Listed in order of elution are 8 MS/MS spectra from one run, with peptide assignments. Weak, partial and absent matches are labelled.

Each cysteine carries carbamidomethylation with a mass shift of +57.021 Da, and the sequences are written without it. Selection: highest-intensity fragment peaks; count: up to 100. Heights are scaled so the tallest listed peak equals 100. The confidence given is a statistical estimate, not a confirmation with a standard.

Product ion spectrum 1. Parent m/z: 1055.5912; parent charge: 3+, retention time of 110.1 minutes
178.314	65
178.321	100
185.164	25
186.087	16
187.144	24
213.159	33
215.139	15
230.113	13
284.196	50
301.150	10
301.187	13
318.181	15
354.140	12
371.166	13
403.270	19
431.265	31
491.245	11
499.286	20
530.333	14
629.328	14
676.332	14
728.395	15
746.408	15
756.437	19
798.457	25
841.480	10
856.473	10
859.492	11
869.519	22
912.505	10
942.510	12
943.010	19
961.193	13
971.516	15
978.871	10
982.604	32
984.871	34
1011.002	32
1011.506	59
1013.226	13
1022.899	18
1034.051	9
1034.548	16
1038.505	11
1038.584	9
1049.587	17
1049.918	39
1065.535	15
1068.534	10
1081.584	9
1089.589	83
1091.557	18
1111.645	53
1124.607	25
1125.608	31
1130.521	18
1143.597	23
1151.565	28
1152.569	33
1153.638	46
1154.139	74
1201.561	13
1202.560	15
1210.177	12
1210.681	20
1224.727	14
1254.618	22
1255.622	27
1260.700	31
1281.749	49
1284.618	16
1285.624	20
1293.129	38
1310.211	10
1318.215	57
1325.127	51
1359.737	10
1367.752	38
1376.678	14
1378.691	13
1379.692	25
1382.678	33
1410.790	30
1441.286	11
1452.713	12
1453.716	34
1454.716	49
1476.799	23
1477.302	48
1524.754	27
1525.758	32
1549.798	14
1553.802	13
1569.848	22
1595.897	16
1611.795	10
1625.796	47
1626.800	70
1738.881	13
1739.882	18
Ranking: {"VLAFVDTIKPEQIDGKEGIEIITRPGTPK": 0.99}
Mods: none
Cleavages seen: 18 of 28
Order not fixed by the main ion series: V1-L2, P10-Q12, I13-D14, G15-K16, T23-R24, P25-K29
Peak identities:
499.29 → y5+
756.44 → y7+
869.52 → y8+
982.60 → y9+
1111.65 → y10+
1224.73 → y11+
1281.75 → y12+
1410.79 → y13+
1595.90 → y15+
798.46 → y15++
912.51 → y17++
1089.59 → y20++
1153.64 → y21++
1210.18 → y22++
1260.70 → y23++
1318.22 → y24++
1367.75 → y25++
1441.29 → y26++
961.19 → y26+++
1476.80 → y27++
984.87 → y27+++
213.16 → b2+
284.20 → b3+
431.27 → b4+
530.33 → b5+
746.41 → b7+
859.49 → b8+
1569.85 → b14+
942.51 → b17++
728.40 → b7-H2O+
841.48 → b8-H2O+
185.16 → a2+
403.27 → a4+
1049.59 → precursor-H2O+++
1049.92 → precursor-NH3+++
301.15 → internal DGK
318.18 → internal AFV
943.01 → b17++ isotope
1154.14 → y21++ isotope
1210.68 → y22++ isotope
1477.30 → y27++ isotope

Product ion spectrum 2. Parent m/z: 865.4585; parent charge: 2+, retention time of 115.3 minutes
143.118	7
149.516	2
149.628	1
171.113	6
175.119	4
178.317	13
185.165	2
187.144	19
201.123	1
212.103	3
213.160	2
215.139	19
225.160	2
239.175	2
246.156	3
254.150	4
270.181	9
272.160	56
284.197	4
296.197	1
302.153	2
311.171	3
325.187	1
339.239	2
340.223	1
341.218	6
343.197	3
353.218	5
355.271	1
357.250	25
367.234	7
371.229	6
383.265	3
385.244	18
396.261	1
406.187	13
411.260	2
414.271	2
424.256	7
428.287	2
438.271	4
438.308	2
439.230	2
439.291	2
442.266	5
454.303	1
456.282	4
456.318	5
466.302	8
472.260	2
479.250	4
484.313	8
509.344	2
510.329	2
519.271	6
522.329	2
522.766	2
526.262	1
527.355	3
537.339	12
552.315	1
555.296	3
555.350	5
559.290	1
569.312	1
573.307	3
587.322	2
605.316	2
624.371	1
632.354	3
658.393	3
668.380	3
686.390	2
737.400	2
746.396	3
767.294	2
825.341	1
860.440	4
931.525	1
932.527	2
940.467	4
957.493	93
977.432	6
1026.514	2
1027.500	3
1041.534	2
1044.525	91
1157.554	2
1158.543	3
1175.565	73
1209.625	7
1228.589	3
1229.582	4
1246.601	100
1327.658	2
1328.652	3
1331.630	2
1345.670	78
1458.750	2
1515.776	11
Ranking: {"TLGIVAMSPNNLICAR": 0.99}
Mods: only the fixed ones
Cleavages seen: 14 of 15
Order not fixed by the main ion series: T1-L2
Peak identities:
175.12 → y1+
246.16 → y2+
406.19 → y3+
519.27 → y4+
632.35 → y5+
746.40 → y6+
860.44 → y7+
957.49 → y8+
479.25 → y8++
1044.53 → y9+
522.77 → y9++
1175.57 → y10+
1246.60 → y11+
1345.67 → y12+
1458.75 → y13+
1515.78 → y14+
215.14 → b2+
272.16 → b3+
385.24 → b4+
484.31 → b5+
555.35 → b6+
686.39 → b7+
940.47 → y8-NH3+
1026.51 → y9-H2O+
1027.50 → y9-NH3+
1157.55 → y10-H2O+
1158.54 → y10-NH3+
1228.59 → y11-H2O+
1229.58 → y11-NH3+
1327.66 → y12-H2O+
1328.65 → y12-NH3+
254.15 → b3-H2O+
367.23 → b4-H2O+
466.30 → b5-H2O+
537.34 → b6-H2O+
668.38 → b7-H2O+
187.14 → a2+
357.25 → a4+
456.32 → a5+
527.36 → a6+
658.39 → a7+
143.12 → internal LG-CO
171.11 → internal LG
185.17 → internal IV-CO
212.10 → internal PN
213.16 → internal IV
270.18 → internal GIV
284.20 → internal LGI
302.15 → internal VAM
341.22 → internal NLI
383.27 → internal LGIV
439.23 → internal PNNL
552.32 → internal PNNLI

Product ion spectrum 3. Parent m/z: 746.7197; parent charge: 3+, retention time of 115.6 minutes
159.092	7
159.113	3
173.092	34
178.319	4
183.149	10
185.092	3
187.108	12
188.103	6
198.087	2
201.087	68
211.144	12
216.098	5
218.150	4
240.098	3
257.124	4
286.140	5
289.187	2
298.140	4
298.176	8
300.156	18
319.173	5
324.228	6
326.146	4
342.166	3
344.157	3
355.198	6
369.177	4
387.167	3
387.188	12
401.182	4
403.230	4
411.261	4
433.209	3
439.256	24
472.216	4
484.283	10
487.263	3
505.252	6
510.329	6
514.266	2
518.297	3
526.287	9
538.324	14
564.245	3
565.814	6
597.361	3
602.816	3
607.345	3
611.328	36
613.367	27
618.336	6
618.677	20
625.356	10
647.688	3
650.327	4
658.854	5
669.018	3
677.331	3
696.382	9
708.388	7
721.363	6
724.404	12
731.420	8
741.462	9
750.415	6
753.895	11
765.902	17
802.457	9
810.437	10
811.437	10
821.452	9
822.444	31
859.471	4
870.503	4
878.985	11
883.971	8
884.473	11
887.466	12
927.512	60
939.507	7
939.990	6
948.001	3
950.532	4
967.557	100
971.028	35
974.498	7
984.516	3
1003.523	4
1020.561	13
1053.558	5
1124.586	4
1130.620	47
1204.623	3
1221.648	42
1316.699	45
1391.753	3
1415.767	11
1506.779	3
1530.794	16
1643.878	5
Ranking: {"NTQQFLDGLPANHALLWGSR": 0.50, "NTQQFIDGLPANHALLWGSR": 0.50}
These differ only by I and L, which have the same mass.
Peak identities, assuming the first:
319.17 → y3+
505.25 → y4+
618.34 → y5+
731.42 → y6+
802.46 → y7+
1053.56 → y9+
1221.65 → y11+
611.33 → y11++
1391.75 → y13+
696.38 → y13++
1506.78 → y14+
753.90 → y14++
810.44 → y15++
883.97 → y16++
948.00 → y17++
216.10 → b2+
344.16 → b3+
472.22 → b4+
1204.62 → y11-NH3+
602.82 → y11-NH3++
1003.52 → y18-NH3++
198.09 → b2-H2O+
326.15 → b3-H2O+
188.10 → a2+
286.14 → internal LDG
433.21 → internal FLDG
159.09 → imm W
884.47 → y16++ isotope
Likely also present: AEVSPLLDVWYPEKPINAAK, 3+, precursor 747.40. Ions: b2+ 201.09, y2+ 218.15, y3+ 289.19, b3+ 300.16, b4+ 387.19, y4+ 403.23, y6+ 613.37, y7+ 741.46, y8+ 870.50, y9+ 967.56, y10+ 1130.62, y11+ 1316.70, y12+ 1415.77, y13+ 1530.79, y14+ 1643.88

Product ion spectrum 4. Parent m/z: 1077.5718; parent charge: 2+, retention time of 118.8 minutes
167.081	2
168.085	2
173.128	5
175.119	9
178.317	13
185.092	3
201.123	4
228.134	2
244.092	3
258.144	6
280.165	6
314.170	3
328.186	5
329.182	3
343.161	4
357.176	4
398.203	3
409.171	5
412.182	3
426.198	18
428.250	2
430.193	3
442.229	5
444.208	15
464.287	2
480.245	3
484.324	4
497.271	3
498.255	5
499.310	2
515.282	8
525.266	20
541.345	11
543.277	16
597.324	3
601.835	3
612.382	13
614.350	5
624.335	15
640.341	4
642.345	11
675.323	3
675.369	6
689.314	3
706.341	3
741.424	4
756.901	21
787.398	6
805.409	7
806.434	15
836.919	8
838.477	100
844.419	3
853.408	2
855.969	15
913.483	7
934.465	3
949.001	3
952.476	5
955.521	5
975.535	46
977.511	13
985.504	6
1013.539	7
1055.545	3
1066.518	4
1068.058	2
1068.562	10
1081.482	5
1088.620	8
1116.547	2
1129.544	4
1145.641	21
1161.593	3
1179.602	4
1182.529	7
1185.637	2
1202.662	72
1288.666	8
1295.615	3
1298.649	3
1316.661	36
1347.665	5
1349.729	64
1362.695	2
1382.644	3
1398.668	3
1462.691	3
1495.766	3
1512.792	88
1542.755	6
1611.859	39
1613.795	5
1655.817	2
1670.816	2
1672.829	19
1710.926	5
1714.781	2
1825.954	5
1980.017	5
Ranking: {"SLGADVVYFGGLHPEAGPLVR": 0.50, "SIGADVVYFGGLHPEAGPLVR": 0.50}
These differ only by I and L, which have the same mass.
Peak identities, assuming the first:
175.12 → y1+
484.32 → y4+
541.35 → y5+
612.38 → y6+
741.42 → y7+
838.48 → y8+
975.54 → y9+
1088.62 → y10+
1145.64 → y11+
1202.66 → y12+
601.84 → y12++
1349.73 → y13+
675.37 → y13++
1512.79 → y14+
756.90 → y14++
1611.86 → y15+
806.43 → y15++
1710.93 → y16+
855.97 → y16++
1825.95 → y17+
913.48 → y17++
949.00 → y18++
977.51 → y19++
201.12 → b2+
258.14 → b3+
329.18 → b4+
444.21 → b5+
543.28 → b6+
642.35 → b7+
805.41 → b8+
952.48 → b9+
1066.52 → b11+
1179.60 → b12+
1316.66 → b13+
1542.76 → b15+
1613.80 → b16+
1670.82 → b17+
1980.02 → b20+
1185.64 → y12-NH3+
1495.77 → y14-NH3+
426.20 → b5-H2O+
525.27 → b6-H2O+
624.34 → b7-H2O+
787.40 → b8-H2O+
934.47 → b9-H2O+
1161.59 → b12-H2O+
1298.65 → b13-H2O+
173.13 → a2+
515.28 → a6+
614.35 → a7+
1288.67 → a13+
1068.56 → precursor-H2O++
228.13 → internal GGL
244.09 → internal GAD
314.17 → internal DVV
343.16 → internal GADV
357.18 → internal LGAD

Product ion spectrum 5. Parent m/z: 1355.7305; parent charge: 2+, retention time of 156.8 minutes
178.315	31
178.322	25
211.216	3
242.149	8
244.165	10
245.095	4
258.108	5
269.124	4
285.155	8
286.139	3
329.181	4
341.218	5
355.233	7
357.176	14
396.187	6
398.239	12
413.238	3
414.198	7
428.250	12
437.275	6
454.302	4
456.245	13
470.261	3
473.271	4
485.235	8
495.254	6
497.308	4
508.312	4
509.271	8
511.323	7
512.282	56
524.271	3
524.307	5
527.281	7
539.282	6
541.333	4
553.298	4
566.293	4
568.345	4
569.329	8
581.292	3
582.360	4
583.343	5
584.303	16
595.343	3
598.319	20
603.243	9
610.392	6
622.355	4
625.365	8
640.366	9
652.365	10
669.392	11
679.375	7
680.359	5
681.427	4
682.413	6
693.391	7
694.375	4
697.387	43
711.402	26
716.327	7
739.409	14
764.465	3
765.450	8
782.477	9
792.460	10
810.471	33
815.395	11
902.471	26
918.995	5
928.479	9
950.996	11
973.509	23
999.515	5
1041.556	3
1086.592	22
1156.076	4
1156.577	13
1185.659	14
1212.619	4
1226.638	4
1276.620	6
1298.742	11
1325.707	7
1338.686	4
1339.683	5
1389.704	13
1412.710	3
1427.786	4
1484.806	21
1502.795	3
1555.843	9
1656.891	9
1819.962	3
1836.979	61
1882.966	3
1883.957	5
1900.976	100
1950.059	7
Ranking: {"VAEGVQLLPM[Oxidation]TAGEIVLAYNLPGNPK": 0.99}
Mods: oxidation on M10
Cleavages seen: 18 of 25
Order not fixed by the main ion series: V1-G4, P9-M10, P22-N24, P25-K26
Peak identities:
244.17 → y2+
512.28 → y5+
625.37 → y6+
739.41 → y7+
902.47 → y8+
973.51 → y9+
1086.59 → y10+
1185.66 → y11+
1298.74 → y12+
1427.79 → y13+
1484.81 → y14+
1555.84 → y15+
1656.89 → y16+
1900.98 → y18+
951.00 → y18++
357.18 → b4+
456.25 → b5+
584.30 → b6+
697.39 → b7+
810.47 → b8+
1226.64 → b12+
1412.71 → b14+
495.25 → y5-NH3+
1836.98 → y18-CH4SO+
1882.97 → y18-H2O+
1883.96 → y18-NH3+
919.00 → y18-CH4SO++
1950.06 → y19-CH4SO+
566.29 → b6-H2O+
679.38 → b7-H2O+
680.36 → b7-NH3+
792.46 → b8-H2O+
329.18 → a4+
428.25 → a5+
669.39 → a7+
782.48 → a8+
242.15 → internal QL
245.10 → internal PM[Oxidation]
258.11 → internal AEG
269.12 → internal PGN
285.16 → internal GVQ
286.14 → internal EGV
341.22 → internal VQL
355.23 → internal QLL
398.24 → internal GVQL
414.20 → internal EGVQ
454.30 → internal VQLL
603.24 → internal PM[Oxidation]TAGE

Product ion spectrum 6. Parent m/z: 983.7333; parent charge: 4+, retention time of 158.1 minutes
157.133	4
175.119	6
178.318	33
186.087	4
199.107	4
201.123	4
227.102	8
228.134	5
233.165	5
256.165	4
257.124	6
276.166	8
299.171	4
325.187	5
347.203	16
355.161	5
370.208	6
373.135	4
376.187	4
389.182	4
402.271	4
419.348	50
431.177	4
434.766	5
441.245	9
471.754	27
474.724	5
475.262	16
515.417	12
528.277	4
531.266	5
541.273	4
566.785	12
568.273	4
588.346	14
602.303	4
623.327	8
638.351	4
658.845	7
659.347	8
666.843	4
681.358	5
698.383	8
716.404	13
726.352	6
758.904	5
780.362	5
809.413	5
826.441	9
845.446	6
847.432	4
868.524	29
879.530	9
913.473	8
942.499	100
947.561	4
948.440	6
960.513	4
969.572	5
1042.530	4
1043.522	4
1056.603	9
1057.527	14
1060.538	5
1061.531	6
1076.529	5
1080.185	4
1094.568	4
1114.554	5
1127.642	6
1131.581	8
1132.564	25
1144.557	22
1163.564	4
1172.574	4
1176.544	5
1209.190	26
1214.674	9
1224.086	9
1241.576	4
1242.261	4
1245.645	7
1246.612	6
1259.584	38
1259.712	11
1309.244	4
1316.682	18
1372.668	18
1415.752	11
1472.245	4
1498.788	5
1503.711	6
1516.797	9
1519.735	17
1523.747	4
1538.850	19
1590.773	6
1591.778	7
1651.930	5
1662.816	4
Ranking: {"AALNASGLQSFADEQLGNQQLNAAFLDSDPEQLQATR": 0.99}
Mods: none
Cleavages seen: 25 of 36
Order not fixed by the main ion series: A1-L3, G7-L8, E14-Q15, L16-A23
Peak identities:
175.12 → y1+
276.17 → y2+
347.20 → y3+
475.26 → y4+
588.35 → y5+
716.40 → y6+
845.45 → y7+
942.50 → y8+
471.75 → y8++
1057.53 → y9+
1144.56 → y10+
1259.58 → y11+
1372.67 → y12+
1519.74 → y13+
1590.77 → y14+
256.17 → b3+
370.21 → b4+
441.25 → b5+
528.28 → b6+
698.38 → b8+
826.44 → b9+
913.47 → b10+
1060.54 → b11+
1131.58 → b12+
1246.61 → b13+
1503.71 → b15+
1241.58 → y11-H2O+
568.27 → b7-NH3+
681.36 → b8-NH3+
809.41 → b9-NH3+
1042.53 → b11-H2O+
1043.52 → b11-NH3+
1114.55 → b12-NH3+
186.09 → internal NA
199.11 → internal PE-CO
227.10 → internal PE
228.13 → internal LN
257.12 → internal QQ
299.17 → internal ALN
355.16 → internal PEQ
373.14 → internal DEQ
376.19 → internal FLD
431.18 → internal LDSD
1591.78 → y14+ isotope

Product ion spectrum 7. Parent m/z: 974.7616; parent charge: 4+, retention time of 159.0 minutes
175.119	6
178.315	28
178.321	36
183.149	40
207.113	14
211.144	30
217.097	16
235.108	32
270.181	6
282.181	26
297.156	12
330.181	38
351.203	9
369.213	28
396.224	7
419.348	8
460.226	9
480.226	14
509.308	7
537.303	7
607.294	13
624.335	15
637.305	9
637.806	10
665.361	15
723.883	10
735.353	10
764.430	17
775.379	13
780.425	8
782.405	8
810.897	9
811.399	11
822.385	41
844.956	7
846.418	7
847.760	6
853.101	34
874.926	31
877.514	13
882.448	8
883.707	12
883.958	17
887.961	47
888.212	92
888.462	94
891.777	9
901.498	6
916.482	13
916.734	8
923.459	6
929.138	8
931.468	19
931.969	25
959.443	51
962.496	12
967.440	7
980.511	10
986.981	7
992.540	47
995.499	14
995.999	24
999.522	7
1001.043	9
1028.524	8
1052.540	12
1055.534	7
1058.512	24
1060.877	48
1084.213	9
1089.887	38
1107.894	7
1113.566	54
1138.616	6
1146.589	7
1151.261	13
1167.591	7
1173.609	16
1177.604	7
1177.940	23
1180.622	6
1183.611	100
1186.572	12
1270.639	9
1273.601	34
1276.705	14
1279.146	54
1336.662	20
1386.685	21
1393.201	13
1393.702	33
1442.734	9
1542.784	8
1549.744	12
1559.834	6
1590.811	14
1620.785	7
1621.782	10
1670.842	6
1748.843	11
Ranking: {"FSIPLASPAQVLDPDKNIQLGAAYLSQVHSQFNGNR": 0.99}
Mods: none
Cleavages seen: 28 of 35
Order not fixed by the main ion series: F1-S2, A9-Q10, P14-D15, K16-I18, N33-N35
Peak identities:
175.12 → y1+
460.23 → y4+
607.29 → y5+
735.35 → y6+
822.39 → y7+
959.44 → y8+
480.23 → y8++
1058.51 → y9+
1186.57 → y10+
1273.60 → y11+
637.31 → y11++
1386.69 → y12+
1549.74 → y13+
775.38 → y13++
1620.79 → y14+
810.90 → y14++
846.42 → y15++
1748.84 → y16+
874.93 → y16++
931.47 → y17++
995.50 → y18++
782.41 → y21+++
1279.15 → y23++
853.10 → y23+++
1336.66 → y24++
1393.20 → y25++
929.14 → y25+++
1442.73 → y26++
1028.52 → y28+++
1590.81 → y29++
1060.88 → y29+++
1089.89 → y30+++
1113.57 → y31+++
1151.26 → y32+++
1183.61 → y33+++
887.96 → y33++++
235.11 → b2+
1138.62 → b22++
986.98 → y18-NH3++
1270.64 → y23-NH3++
217.10 → b2-H2O+
330.18 → b3-H2O+
888.46 → b17-H2O++
207.11 → a2+
183.15 → internal IP-CO
211.14 → internal IP
282.18 → internal PLA
297.16 → internal PAQ
369.21 → internal PLAS
396.22 → internal PAQV
509.31 → internal PAQVL
537.30 → internal PLASPA
624.34 → internal PAQVLD
637.81 → y11++ isotope
811.40 → y14++ isotope
888.21 → y33++++ isotope
931.97 → y17++ isotope
996.00 → y18++ isotope
1393.70 → y25++ isotope
1621.78 → y14+ isotope

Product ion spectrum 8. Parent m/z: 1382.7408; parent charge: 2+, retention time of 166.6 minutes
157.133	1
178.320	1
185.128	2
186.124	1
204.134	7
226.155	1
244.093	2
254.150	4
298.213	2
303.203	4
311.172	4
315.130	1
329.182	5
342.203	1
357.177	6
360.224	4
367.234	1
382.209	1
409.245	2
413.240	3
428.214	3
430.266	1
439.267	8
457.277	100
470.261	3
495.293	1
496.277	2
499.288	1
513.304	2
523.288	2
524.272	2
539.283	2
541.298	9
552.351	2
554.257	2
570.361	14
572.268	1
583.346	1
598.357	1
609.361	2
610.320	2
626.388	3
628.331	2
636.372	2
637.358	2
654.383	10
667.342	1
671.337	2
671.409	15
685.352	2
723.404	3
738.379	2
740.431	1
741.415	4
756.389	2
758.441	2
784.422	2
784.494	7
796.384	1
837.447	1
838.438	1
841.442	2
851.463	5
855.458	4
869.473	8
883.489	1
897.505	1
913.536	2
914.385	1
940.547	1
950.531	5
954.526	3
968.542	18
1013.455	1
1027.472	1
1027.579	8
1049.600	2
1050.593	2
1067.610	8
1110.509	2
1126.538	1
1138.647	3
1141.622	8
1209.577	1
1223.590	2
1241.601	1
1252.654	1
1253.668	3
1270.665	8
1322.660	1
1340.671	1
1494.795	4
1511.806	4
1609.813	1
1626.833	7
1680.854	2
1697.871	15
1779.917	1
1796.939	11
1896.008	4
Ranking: {"ALLDQLSQVVADQLENGGEITLPGVGK": 0.99}
Mods: none
Cleavages seen: 22 of 26
Order not fixed by the main ion series: A1-L2, Q13-L14, G26-K27
Peak identities:
204.13 → y2+
303.20 → y3+
360.22 → y4+
457.28 → y5+
570.36 → y6+
671.41 → y7+
784.49 → y8+
913.54 → y9+
1027.58 → y11+
1141.62 → y12+
1270.67 → y13+
1511.81 → y15+
1626.83 → y16+
1697.87 → y17+
1796.94 → y18+
1896.01 → y19+
185.13 → b2+
298.21 → b3+
413.24 → b4+
541.30 → b5+
654.38 → b6+
741.42 → b7+
869.47 → b8+
968.54 → b9+
1067.61 → b10+
1138.65 → b11+
1253.67 → b12+
186.12 → y2-H2O+
1252.65 → y13-H2O+
1609.81 → y16-NH3+
1680.85 → y17-NH3+
1779.92 → y18-NH3+
523.29 → b5-H2O+
524.27 → b5-NH3+
636.37 → b6-H2O+
637.36 → b6-NH3+
723.40 → b7-H2O+
851.46 → b8-H2O+
950.53 → b9-H2O+
1049.60 → b10-H2O+
1050.59 → b10-NH3+
157.13 → a2+
513.30 → a5+
626.39 → a6+
940.55 → a9+
244.09 → internal DQ
254.15 → internal PGV
311.17 → internal PGVG
315.13 → internal ADQ
329.18 → internal QLS
342.20 → internal LLD
357.18 → internal LDQ
367.23 → internal LPGV
428.21 → internal ADQL
470.26 → internal LLDQ

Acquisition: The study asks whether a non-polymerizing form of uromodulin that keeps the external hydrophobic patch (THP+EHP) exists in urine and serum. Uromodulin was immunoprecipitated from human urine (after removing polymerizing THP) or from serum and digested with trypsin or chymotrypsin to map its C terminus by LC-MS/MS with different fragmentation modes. Conditions of this sample: organism: Homo sapiens; method: Orbitrap Fusion Lumos, trypsin digest, EThcD. Digestion: trypsin. Which fragmentation method? HCD.